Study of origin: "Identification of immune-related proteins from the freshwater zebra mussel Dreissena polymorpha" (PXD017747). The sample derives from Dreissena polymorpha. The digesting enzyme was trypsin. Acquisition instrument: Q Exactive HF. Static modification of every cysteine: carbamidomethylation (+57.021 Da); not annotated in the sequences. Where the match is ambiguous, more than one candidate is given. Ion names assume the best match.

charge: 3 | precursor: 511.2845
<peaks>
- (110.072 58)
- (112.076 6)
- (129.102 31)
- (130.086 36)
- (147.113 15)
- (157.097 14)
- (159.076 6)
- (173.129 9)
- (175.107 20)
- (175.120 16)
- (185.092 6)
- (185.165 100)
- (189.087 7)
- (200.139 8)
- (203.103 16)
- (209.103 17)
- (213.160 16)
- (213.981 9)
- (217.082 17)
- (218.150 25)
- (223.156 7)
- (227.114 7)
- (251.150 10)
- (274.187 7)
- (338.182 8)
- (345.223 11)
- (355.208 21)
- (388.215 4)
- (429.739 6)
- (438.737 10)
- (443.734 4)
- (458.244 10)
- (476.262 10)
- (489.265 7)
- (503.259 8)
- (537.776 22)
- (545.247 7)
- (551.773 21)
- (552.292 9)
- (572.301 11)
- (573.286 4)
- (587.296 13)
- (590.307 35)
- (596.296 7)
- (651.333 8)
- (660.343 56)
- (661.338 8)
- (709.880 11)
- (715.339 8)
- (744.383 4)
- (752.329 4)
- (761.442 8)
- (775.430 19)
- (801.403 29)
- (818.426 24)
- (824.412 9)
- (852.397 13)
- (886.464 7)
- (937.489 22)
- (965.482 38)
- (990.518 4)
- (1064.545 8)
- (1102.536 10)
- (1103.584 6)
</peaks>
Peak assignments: y1 +K 147.113, y2 +A 218.150, y3 +H 355.208, y6 +RHL 761.442, y7^2+ +D 438.737, y8 +N 990.518, y11^2+ +SEL 660.343, y12^2+ +V 709.880, b2 +LV 213.160, b9 1064.545, y1-H2O 129.102, y1-NH3 130.086, y2-H2O 200.139, y3-NH3 338.182, y7-H2O^2+ 429.739, y11-H2O^2+ 651.333, a2 185.165, imm H 110.072
Suggested sequence: LVSELNDRHLHAK
Probability: 0.99
Theoretical neutral mass: 1530.8267 Da
Backbone bonds with an ion: 9 of 12
Protein match: VWFD domain-containing protein (DPMN_105036, A0A9D4H8U5)
Residues: 923-935